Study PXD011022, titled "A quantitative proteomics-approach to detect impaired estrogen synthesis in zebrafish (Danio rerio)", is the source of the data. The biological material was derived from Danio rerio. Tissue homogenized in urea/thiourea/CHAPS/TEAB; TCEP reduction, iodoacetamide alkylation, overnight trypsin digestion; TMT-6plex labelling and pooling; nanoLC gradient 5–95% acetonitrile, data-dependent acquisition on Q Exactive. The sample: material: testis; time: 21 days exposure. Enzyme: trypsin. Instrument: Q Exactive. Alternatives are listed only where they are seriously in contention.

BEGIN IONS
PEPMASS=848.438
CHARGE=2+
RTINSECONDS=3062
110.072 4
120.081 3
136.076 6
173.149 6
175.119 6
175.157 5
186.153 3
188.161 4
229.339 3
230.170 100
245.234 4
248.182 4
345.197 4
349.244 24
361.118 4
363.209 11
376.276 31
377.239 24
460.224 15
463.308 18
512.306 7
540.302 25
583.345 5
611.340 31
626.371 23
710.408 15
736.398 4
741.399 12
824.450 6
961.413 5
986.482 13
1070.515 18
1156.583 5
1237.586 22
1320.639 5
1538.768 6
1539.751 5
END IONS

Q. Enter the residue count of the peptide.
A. Residue count: 10.

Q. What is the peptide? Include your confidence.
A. [TMT6plex]-FYAVNMDYSK[TMT6plex] 99%

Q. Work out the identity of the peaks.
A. tag ion (230.170); y1 (376.276); b3 (611.340); b2 (540.302); b1 (377.239); a1 (349.244); y3 (626.371); y2 (463.308); b7 (1070.515); b4 (710.408); y6 (986.482); y4 (741.399); a2 (512.306); immonium Y (136.076); b5 (824.450); a3 (583.345); y8 (1156.583); internal NMD (361.118); immonium F (120.081)